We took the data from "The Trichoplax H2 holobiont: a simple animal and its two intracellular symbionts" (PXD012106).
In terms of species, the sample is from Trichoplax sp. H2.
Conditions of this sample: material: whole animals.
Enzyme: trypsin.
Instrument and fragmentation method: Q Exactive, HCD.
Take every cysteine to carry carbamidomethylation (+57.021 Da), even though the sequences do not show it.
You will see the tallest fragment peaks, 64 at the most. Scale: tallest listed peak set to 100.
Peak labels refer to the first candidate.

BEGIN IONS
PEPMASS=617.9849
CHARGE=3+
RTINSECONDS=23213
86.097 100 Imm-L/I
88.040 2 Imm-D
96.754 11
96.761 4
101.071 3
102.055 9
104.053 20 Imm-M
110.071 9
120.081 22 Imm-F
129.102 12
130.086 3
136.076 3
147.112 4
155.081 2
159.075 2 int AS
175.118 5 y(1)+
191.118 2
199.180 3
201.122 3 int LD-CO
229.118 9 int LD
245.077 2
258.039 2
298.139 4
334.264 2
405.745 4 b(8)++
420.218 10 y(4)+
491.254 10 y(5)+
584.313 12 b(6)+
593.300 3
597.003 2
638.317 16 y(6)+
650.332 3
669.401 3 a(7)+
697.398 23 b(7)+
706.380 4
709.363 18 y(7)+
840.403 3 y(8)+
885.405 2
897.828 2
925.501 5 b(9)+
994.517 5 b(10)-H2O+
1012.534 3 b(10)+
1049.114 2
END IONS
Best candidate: RDAAGLILDSMAFASTGR, almost certain, 99%
Formula: C78H130N24O26S | Calculated mass: 1850.9309 Da | Precursor mass error: +1.1 ppm | Matched intensity: 74% | Backbone bonds with an ion: 10 of 17 | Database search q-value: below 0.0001 | Precursor neutral mass: 1850.933 Da